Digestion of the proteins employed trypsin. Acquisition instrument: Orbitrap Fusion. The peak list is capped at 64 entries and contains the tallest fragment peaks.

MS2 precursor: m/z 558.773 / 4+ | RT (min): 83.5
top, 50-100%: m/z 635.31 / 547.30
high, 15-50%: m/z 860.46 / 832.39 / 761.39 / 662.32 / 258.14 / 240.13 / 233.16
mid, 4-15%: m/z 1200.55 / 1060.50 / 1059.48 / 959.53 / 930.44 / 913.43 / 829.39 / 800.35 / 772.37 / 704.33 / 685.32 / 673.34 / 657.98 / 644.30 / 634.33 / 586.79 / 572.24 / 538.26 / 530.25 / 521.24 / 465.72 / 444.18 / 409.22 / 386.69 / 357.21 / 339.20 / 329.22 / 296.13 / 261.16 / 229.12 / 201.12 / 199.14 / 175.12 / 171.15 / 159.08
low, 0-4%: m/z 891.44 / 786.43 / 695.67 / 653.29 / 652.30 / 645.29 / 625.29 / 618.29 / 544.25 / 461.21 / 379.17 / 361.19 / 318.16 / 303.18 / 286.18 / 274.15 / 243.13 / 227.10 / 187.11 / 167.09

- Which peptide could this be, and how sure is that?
  1. FLGRDDQIDLETGHPEFSR - 99%

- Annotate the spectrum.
  y1 = 175.12, a2 = 233.16, b2 = 261.16, int TGH = 296.13, y5^2+ = 318.16, y6^2+ = 386.69, y3 = 409.22, int GRDD = 444.18, y8^2+ = 465.72, y9^2+ = 530.25, y4 = 538.26, y10^2+ = 586.79, y5-NH3 = 618.29, y5 = 635.31, y11^2+ = 644.30, y17^3+ = 657.98, y18^3+ = 695.67, b6 = 704.33, y6 = 772.37, y7 = 829.39, b7 = 832.39, y8 = 930.44, y9 = 1059.48, b9 = 1060.50
Probable second peptide in the scan: RVTMGQLEQSMIQR, charge 3, m/z 559.62; its peaks: y2 = 303.18, y4 = 547.30, y5 = 634.33, b6 = 673.34, b7 = 786.43, y7 = 891.44